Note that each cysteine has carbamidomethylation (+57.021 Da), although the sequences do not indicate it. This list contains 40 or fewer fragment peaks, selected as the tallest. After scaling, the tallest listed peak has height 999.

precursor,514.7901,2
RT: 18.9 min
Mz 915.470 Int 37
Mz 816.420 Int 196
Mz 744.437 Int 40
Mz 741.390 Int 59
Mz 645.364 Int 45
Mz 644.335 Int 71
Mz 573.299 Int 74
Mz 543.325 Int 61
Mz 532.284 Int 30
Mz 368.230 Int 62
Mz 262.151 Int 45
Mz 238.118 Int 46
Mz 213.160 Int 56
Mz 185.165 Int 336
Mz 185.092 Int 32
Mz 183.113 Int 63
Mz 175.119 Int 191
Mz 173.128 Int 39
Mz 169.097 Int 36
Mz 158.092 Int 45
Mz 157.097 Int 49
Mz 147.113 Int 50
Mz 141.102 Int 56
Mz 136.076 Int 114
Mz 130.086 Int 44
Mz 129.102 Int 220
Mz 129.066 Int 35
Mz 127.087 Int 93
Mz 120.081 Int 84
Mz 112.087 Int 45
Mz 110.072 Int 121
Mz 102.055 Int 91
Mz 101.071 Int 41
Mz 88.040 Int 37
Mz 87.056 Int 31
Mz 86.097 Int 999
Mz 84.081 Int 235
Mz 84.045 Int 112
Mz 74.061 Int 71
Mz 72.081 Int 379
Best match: LVGSEASPIR
Chance of being right: 75%
Next best: IVGNVEELR (15%)
Annotated peaks, taking the likeliest candidate: y1 (175.119), y5 (543.325), y8 (816.420), b2 (213.160), y1-NH3 (158.092), y3-NH3 (368.230), a2 (185.165), internal VG-CO (129.102), internal VG (157.097), internal SP (185.092), imm. V (72.081), imm. E-H2O (84.045), imm. L/I (86.097), imm. E (102.055), imm. R-NH3 (112.087)

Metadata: Digested with trypsin. For these spectra the fragmentation method was HCD.